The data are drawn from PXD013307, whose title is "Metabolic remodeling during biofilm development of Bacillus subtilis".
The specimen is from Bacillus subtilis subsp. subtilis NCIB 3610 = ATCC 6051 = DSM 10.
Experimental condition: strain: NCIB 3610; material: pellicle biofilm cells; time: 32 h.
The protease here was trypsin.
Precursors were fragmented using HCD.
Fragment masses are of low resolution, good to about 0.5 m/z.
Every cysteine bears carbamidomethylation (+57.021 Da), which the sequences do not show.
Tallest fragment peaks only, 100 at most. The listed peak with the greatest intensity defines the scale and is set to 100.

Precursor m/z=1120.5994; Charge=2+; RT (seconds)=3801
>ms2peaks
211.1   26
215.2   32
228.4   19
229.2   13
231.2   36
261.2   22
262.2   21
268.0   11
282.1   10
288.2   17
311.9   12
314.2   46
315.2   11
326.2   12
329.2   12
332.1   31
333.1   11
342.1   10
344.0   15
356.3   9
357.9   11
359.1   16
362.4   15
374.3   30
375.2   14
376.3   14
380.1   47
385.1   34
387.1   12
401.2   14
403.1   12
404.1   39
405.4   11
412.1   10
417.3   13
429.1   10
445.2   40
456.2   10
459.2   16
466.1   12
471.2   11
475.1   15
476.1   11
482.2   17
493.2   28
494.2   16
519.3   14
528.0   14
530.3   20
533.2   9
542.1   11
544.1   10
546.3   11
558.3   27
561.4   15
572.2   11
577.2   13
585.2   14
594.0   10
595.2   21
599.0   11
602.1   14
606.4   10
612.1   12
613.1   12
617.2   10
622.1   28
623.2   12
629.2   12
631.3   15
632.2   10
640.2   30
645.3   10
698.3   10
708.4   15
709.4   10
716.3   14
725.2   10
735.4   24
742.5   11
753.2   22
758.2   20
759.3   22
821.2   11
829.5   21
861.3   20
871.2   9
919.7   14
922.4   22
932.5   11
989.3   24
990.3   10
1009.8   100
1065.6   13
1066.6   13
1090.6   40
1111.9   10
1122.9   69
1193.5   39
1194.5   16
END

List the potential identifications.
TETAPLYALSAISYQTELLR
Confidence in the match: 0.99
Other candidates: none close

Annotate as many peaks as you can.
- y2+ +LR, 288.2
- y3+ +L, 401.2
- y4+ +E, 530.3
- y5+ +T, 631.3
- y6+ +Q, 759.3
- y7+ +Y, 922.4
- y8+ +S, 1009.8
- y9+ +I, 1122.9
- y10+ +A, 1193.5
- y15++, 871.2
- y16++ +P, 919.7
- b2+ +TE, 231.2
- b3+ +T, 332.1
- b4+ +A, 403.1
- b6+ +PL, 613.1
- b4-H2O+, 385.1
- b5-H2O+, 482.2
- b6-H2O+, 595.2
- b7-H2O+, 758.2
- b8-H2O+, 829.5
- a6+, 585.2
- a9+, 932.5
- y10+ M+1, 1194.5

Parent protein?
Ribosomal RNA small subunit methyltransferase E (rsmE, P54461), residues 234 to 253.

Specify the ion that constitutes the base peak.
At m/z 1009.8 the ion is y8+, which denotes the last 8 residues (SYQTELLR), charge 1+.

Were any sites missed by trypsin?
No.